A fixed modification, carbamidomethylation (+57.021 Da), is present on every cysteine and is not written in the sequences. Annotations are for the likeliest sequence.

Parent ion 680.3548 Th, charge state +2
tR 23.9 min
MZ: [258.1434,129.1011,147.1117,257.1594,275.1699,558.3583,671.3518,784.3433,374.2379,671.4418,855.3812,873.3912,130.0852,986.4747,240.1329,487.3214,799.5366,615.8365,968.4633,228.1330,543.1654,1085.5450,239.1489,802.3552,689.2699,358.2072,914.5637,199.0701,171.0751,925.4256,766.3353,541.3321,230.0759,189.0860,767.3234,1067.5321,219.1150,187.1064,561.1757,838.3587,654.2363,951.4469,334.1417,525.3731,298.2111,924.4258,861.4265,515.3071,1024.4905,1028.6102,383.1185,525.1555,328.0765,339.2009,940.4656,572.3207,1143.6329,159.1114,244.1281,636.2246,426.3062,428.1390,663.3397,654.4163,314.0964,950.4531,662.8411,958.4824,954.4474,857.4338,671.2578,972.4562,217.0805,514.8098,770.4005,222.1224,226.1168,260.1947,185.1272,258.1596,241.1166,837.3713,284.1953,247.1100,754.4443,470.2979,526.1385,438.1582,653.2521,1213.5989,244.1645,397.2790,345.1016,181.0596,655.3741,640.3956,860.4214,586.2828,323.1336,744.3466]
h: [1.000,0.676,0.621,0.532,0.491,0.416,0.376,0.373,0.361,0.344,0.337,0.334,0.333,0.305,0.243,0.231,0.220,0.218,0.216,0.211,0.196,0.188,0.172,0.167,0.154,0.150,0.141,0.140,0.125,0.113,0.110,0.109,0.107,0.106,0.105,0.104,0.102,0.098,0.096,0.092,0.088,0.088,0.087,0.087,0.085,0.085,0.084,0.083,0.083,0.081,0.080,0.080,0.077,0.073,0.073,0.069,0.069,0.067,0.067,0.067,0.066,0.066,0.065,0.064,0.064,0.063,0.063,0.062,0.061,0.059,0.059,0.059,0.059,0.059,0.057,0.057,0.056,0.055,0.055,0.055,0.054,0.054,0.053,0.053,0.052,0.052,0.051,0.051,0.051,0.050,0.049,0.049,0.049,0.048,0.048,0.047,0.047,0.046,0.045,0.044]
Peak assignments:
y1	147.1117
y2	275.1699
y3	374.2379
y4	487.3214
y5	558.3583
y6	671.4418
y7	799.5366
y8	914.5637
y9	1028.6102
y9^2	514.8098
y10	1143.6329
y10^2	572.3207
y11^2	615.8365
b2	217.0805
b5	561.1757
b6	689.2699
b7	802.3552
b8	873.3912
b9	986.4747
b10	1085.5450
b11	1213.5989
y1-H2O	129.1011
y1-NH3	130.0852
y2-H2O	257.1594
y2-NH3	258.1434
y4-NH3	470.2979
y5-NH3	541.3321
y6-NH3	654.4163
b2-H2O	199.0701
b3-H2O	314.0964
b4-H2O	428.1390
b5-H2O	543.1654
b6-H2O	671.2578
b7-H2O	784.3433
b8-H2O	855.3812
b9-H2O	968.4633
b10-H2O	1067.5321
a2	189.0860
a9	958.4824
p-H2O^2	671.3518
IA internal	185.1272
VQ internal	228.1330
DN internal	230.0759
DK internal	244.1281
ALV internal	284.1953
IAL internal	298.2111
DND internal	345.1016
IALV internal	397.2790
KIAL internal	426.3062
Interpretation: ESDNDKIALVQK
Posterior probability: 99%
PTMs: none | Chemical formula: C57H98N16O22 | Backbone bonds with an ion: 11 of 11 | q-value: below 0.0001 | Source protein: Transcriptional regulator, Crp/Fnr family (Fjoh_2535, A5FGV8) | Protein positions: 137-148 | Measured neutral mass: 1358.695 Da | Order taken from the database: none

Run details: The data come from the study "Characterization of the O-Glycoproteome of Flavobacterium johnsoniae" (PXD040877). The sample is from Flavobacterium johnsoniae UW101. The proteins were cleaved with trypsin. What were the spectra measured on? Orbitrap Fusion Lumos.